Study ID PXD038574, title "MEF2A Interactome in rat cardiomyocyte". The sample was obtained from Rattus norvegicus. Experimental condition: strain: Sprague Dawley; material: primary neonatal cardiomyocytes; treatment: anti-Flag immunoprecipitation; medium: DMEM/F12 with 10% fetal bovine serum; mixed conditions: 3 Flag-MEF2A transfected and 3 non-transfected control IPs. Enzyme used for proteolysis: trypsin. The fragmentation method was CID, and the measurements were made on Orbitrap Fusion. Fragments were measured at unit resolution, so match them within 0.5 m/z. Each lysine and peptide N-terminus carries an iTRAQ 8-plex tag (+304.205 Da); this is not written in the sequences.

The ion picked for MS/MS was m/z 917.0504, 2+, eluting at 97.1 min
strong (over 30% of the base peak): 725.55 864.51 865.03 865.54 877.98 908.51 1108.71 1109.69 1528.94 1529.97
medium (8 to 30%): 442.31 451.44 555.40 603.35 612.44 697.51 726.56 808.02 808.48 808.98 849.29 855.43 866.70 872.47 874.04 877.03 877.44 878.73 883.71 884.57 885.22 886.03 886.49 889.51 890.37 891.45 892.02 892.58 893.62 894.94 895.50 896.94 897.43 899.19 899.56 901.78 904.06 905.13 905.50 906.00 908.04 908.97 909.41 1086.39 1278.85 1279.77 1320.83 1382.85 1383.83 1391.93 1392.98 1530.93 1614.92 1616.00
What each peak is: b1 442.31; y1 451.44; b2 555.40; b3 612.44; a4 697.51; b4 725.55; b4 13C 726.56; precursor-18(2+) 908.51; y7 1108.71; y7 13C 1109.69; y9 1278.85; y9 13C 1279.77; b10 1382.85; b10 13C 1383.83; y10 1391.93; y10 13C 1392.98
Ranking:
- HLGLPVFNTVK (0.95)
Mods: only the fixed ones; Theoretical neutral mass: 1832.1134 Da; Intensity explained: 30%; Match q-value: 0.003; From protein: Succinate--CoA ligase [ADP/GDP-forming] subunit alpha, mitochondrial (Suclg1, P13086); Protein positions: 95-105